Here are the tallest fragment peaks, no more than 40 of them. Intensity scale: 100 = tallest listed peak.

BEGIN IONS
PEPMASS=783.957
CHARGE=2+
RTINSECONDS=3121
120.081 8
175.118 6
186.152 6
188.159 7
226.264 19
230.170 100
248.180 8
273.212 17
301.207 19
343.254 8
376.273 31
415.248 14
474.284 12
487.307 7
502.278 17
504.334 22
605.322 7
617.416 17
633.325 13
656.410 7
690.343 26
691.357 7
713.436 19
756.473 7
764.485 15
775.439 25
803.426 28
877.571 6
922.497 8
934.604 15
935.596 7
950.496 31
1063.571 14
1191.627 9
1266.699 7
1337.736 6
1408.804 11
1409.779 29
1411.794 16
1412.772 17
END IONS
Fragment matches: 376.273 is y(1) +K[TMT6plex]; 504.334 is y(2) +Q; 617.416 is y(3) +L; 764.485 is y(4) +F; 877.571 is y(5) +L; 934.604 is y(6) +G; 1266.699 is y(9) +NSM; 301.207 is b(1) +[TMT6plex]-A; 415.248 is b(2) +N; 502.278 is b(3) +S; 633.325 is b(4) +M; 690.343 is b(5) +G; 803.426 is b(6) +L; 950.496 is b(7) +F; 1063.571 is b(8) +L; 1191.627 is b(9) +Q; 487.307 is y(2)-NH3; 273.212 is a(1); 474.284 is a(3); 605.322 is a(4); 922.497 is a(7); 775.439 is precursor-NH3++; 120.081 is immonium F; 230.170 is whole tag
Peptide candidates:
1) [TMT6plex]-ANSMGLFLQK[TMT6plex] - 99%
Mods: a TMT 6/10/11-plex tag on the N-terminus and a TMT 6/10/11-plex tag on K10; Formula: C65[13C]8H121N15[15N]2O18S; Intensity explained: 72%; Bond coverage: 9 of 9; Measured neutral mass: 1565.899 Da; Residues the ladder does not order: none

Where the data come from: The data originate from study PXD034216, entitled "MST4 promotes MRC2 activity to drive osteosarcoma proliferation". The origin of the sample is Homo sapiens. The sample: strain: SaOS-2; material: osteosarcoma cells; tmt mix: MST4 overexpression and empty vector control, three replicates each. The peptides come from proteins digested with trypsin. Run on Orbitrap Fusion, fragmented with HCD.